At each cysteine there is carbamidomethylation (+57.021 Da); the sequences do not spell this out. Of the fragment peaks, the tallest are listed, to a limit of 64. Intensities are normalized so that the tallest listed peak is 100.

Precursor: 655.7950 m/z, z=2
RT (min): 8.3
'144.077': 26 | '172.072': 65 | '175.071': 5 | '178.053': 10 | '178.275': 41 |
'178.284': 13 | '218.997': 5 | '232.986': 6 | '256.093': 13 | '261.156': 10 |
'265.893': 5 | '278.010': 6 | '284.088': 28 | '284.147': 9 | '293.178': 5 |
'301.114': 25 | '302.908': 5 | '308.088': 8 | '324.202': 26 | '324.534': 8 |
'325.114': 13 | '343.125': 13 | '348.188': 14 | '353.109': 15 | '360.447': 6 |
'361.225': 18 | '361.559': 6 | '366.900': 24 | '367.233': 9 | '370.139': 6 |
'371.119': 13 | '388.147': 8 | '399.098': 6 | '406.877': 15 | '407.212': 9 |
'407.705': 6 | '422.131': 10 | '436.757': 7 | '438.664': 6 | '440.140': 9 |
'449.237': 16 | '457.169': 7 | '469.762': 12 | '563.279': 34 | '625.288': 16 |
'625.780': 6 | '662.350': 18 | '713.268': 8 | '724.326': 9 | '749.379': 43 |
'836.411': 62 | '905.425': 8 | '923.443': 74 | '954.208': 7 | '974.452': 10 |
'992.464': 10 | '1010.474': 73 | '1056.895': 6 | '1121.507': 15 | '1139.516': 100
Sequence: (+43.01)-QESSSSVNTSNK
Confidence: probable, 85%
Not ruled out: anything else [outside chance, 15%]
Molecular formula: C49H83N17O25
Calculated mass: 1309.5746 Da
Mass error: +0.6 ppm
Explained intensity: 62%
Cleavages seen: 10 of 11
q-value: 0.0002
Organism: Homo sapiens
Observed mass: 1309.575 Da
Residues whose order the peaks leave open: N11-K12
Identified fragments: y2 (261.156), y3 (348.188), y4 (449.237), y5 (563.279), y6 (662.350), y7 (749.379), y8 (836.411), y9 (923.443), y10 (1010.474), y11 (1139.516), b1 (172.072), b2 (301.114), b3 (388.147), y9-18 (905.425), y10-18 (992.464), y11-18 (1121.507), b2-17 (284.088), b3-18 (370.139), b3-17 (371.119), b4-18 (457.169), a1 (144.077), internal-SS (175.071)

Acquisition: Organisms in this study: Homo sapiens and Mus musculus. Conditions of this sample: genotype: JMJD5 wild type. Peptides were generated by digestion with trypsin. Instrument: Orbitrap Fusion Lumos, HCD.